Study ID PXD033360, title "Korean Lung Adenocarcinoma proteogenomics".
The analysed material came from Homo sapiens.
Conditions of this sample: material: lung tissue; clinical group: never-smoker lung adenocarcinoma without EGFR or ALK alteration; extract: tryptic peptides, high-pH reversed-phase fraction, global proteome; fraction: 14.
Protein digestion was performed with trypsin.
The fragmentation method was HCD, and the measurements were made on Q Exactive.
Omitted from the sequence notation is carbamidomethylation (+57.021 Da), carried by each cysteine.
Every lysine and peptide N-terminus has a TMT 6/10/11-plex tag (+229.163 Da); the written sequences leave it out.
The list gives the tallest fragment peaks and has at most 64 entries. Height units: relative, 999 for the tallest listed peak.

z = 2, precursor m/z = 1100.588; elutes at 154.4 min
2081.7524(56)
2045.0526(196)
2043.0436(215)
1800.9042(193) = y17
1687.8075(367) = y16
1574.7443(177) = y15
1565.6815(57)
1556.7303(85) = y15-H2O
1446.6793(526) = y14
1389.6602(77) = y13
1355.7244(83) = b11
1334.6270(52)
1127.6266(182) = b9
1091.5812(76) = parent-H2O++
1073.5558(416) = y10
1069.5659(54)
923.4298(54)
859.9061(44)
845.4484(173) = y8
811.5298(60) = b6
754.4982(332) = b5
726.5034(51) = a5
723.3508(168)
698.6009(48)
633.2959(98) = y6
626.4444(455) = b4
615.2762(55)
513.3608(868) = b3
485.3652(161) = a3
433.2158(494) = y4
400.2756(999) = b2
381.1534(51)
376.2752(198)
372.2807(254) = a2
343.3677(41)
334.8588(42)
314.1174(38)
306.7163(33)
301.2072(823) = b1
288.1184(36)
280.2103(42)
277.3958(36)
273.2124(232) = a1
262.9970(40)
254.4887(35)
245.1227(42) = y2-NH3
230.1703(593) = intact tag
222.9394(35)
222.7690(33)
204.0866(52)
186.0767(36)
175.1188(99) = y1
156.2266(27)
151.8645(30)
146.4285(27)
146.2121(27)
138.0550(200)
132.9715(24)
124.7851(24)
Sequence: AVILQGSNDVELVAEGNSR, probability 99%
PTMs: only the fixed ones
Elemental formula: C90[13C]4H159N26[15N]O33
Calculated monoisotopic mass: 2199.1698 Da
Protein match: Collagen alpha-2(I) chain (COL1A2, P08123)
Position in protein: 1289-1307
Organism: Homo sapiens
Neutral mass: 2199.161 Da
Order taken from the database: S7-D9, V10-E11, L12-V13, A14-E15, G16-S18